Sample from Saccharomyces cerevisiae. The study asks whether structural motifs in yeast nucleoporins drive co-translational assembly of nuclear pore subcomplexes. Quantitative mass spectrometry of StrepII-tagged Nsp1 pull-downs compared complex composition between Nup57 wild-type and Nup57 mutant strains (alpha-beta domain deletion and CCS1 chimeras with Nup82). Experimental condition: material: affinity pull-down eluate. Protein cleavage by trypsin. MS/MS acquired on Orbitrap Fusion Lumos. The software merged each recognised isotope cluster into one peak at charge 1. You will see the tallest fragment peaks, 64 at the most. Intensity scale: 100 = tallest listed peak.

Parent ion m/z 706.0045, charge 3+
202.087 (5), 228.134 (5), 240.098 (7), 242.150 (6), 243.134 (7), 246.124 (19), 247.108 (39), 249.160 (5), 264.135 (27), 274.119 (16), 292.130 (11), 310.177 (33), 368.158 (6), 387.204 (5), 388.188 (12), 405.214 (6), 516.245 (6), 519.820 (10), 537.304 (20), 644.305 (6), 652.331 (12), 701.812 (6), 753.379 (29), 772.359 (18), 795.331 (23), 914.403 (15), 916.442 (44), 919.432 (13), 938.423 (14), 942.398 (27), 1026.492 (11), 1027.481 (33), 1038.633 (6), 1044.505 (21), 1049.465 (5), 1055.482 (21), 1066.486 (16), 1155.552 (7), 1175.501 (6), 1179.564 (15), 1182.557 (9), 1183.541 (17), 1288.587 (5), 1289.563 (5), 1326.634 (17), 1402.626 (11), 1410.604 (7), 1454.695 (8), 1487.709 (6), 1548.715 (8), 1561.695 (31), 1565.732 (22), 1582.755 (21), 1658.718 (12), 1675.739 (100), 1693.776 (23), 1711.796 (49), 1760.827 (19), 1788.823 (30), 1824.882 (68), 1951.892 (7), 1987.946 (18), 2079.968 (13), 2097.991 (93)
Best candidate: unidentified
Observed mass: 2114.992 Da